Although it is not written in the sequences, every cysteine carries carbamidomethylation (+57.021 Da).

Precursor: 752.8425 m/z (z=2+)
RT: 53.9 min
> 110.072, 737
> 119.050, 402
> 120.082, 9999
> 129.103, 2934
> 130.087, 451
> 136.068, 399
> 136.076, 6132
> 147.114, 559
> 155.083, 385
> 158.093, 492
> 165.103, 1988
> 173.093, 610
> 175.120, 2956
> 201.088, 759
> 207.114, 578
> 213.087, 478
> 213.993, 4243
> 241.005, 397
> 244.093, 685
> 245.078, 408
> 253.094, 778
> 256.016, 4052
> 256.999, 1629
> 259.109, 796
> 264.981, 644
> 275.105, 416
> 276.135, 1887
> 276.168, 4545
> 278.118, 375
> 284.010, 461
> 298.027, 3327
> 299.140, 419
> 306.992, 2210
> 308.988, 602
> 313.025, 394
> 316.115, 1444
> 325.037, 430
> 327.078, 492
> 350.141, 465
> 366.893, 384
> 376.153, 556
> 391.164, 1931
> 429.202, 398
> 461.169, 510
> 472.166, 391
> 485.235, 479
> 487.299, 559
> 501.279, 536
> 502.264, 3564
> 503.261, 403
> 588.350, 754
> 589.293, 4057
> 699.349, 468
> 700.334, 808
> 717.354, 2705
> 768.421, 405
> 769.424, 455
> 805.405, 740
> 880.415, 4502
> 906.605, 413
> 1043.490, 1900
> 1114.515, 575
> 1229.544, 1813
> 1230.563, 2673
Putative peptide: FQDAYYQSPETR
P(correct): 99%
PTMs: none | Formula: C67H93N17O23 | Calculated mass: 1503.6630 Da | Share of listed intensity explained: 54% | Backbone bonds with an ion: 9 of 11 | Taxon: Homo sapiens | Measured neutral mass: 1503.670 Da
Peak annotations:
> 110.072, 737 (unknown)
> 119.050, 402 (unknown)
> 120.082, 9999 (imm. F)
> 129.103, 2934 (unknown)
> 130.087, 451 (unknown)
> 136.068, 399 (unknown)
> 136.076, 6132 (imm. Y)
> 147.114, 559 (unknown)
> 155.083, 385 (unknown)
> 158.093, 492 (y1-17)
> 165.103, 1988 (unknown)
> 173.093, 610 (unknown)
> 175.120, 2956 (y1)
> 201.088, 759 (unknown)
> 207.114, 578 (unknown)
> 213.087, 478 (unknown)
> 213.993, 4243 (unknown)
> 241.005, 397 (unknown)
> 244.093, 685 (int(QD))
> 245.078, 408 (unknown)
> 253.094, 778 (unknown)
> 256.016, 4052 (unknown)
> 256.999, 1629 (unknown)
> 259.109, 796 (b2-17)
> 264.981, 644 (unknown)
> 275.105, 416 (unknown)
> 276.135, 1887 (b2)
> 276.168, 4545 (y2)
> 278.118, 375 (unknown)
> 284.010, 461 (unknown)
> 298.027, 3327 (unknown)
> 299.140, 419 (unknown)
> 306.992, 2210 (unknown)
> 308.988, 602 (unknown)
> 313.025, 394 (unknown)
> 316.115, 1444 (unknown)
> 325.037, 430 (unknown)
> 327.078, 492 (unknown)
> 350.141, 465 (unknown)
> 366.893, 384 (unknown)
> 376.153, 556 (unknown)
> 391.164, 1931 (b3)
> 429.202, 398 (unknown)
> 461.169, 510 (unknown)
> 472.166, 391 (unknown)
> 485.235, 479 (y4-17)
> 487.299, 559 (unknown)
> 501.279, 536 (unknown)
> 502.264, 3564 (y4)
> 503.261, 403 (unknown)
> 588.350, 754 (unknown)
> 589.293, 4057 (y5)
> 699.349, 468 (y6-18)
> 700.334, 808 (y6-17)
> 717.354, 2705 (y6)
> 768.421, 405 (unknown)
> 769.424, 455 (unknown)
> 805.405, 740 (unknown)
> 880.415, 4502 (y7)
> 906.605, 413 (unknown)
> 1043.490, 1900 (y8)
> 1114.515, 575 (y9)
> 1229.544, 1813 (y10)
> 1230.563, 2673 (unknown)

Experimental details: Sample organism: Homo sapiens. The data were collected using HCD fragmentation.